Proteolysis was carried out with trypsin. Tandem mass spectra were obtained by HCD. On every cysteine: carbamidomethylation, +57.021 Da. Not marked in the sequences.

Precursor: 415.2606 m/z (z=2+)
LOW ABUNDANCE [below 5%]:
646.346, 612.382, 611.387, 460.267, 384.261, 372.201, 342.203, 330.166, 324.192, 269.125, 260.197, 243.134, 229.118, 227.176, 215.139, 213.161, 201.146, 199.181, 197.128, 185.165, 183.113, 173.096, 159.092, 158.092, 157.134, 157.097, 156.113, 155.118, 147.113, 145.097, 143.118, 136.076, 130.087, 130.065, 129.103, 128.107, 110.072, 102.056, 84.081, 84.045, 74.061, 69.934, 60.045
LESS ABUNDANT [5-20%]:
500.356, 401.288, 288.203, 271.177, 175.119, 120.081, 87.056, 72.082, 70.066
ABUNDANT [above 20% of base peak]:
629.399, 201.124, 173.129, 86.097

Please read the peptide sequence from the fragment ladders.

The 2+ precursor at m/z 415.2606 corresponds to a neutral mass of 828.507 Da.

y ions: C-terminus first, starting mass water plus a proton (19.018):
y1 175.119: +156.101 = R
y2 288.203: +113.084 = L/I
y3 401.288: +113.085 = L/I
y4 500.356: +99.068 = V
y5 629.399: +129.043 = E
From: last y ion; to: whole peptide (MH+); difference: 200.11 = a gap, perhaps L/I + S, or T + V

b ions: N-terminus first, starting mass one proton (1.007):
b2 201.124: +200.117 = a gap, perhaps L/I + S, or T + V
b3 330.166: +129.042 = E

That gives {200.117}EVLLR; these steps do not settle the rest. Leu and Ile weigh the same, so both are written L.

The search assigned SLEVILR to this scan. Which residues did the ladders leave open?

SL accounts for the 200.117 gap (calc. 200.116).
Calculated mass 828.507 Da; observed 828.507 Da.

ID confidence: 99%
Matched peaks:
a2 173.129
imm L/I 86.097
y5 629.399
b2 201.124
y1 175.119
y4 500.356
y3 401.288
imm V 72.082
y2 288.203
y2-NH3 271.177
a1 60.045
internal IL-CO 199.181
internal EV 229.118
internal LE-CO 215.139
imm E 102.056
y5-H2O 611.387
b3 330.166
b2-H2O 183.113
internal LE 243.134
y1-NH3 158.092
internal IL 227.176
internal LEV 342.203
y3-NH3 384.261
imm E-H2O 84.045
internal VI-CO 185.165
internal VI 213.161
internal LEV-H2O 324.192